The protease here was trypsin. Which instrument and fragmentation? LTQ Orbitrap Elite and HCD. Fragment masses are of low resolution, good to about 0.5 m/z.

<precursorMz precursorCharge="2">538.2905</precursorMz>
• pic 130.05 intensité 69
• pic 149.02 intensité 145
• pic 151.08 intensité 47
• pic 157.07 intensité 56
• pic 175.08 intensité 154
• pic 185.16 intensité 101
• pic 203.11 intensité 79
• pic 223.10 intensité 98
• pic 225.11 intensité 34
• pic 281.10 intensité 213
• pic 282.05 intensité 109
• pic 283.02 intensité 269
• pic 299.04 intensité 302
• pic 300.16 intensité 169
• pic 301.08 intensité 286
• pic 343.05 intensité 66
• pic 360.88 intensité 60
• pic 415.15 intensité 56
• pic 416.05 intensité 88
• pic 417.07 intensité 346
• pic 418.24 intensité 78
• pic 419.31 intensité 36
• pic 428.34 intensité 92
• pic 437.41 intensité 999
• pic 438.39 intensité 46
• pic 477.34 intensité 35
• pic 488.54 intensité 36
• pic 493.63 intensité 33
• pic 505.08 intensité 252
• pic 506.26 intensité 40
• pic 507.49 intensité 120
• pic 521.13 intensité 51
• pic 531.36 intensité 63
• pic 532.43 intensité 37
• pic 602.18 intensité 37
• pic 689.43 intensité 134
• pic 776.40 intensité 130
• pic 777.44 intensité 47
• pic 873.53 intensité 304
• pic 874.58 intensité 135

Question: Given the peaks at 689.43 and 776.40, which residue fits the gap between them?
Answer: A residue mass of 87.03, that of serine (S), matches the observed gap of 86.97.

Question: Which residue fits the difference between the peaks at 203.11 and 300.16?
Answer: The interval measures 97.05 and matches proline (P), residue mass 97.05.

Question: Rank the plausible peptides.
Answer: TTPSSALGSVR
Confidence: high

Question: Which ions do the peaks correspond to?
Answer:
y4 418.24
y5 531.36
y7 689.43
y8 776.40
y9 873.53
y9^2+ 437.41
b2 203.11
b3 300.16
y1-H2O 157.07
y9-H2O^2+ 428.34
b2-H2O 185.16
y1 or a2 175.08
y8 M+1 777.44
y9 M+1 874.58

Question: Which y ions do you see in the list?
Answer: y4, y5, y7, y8 and y9.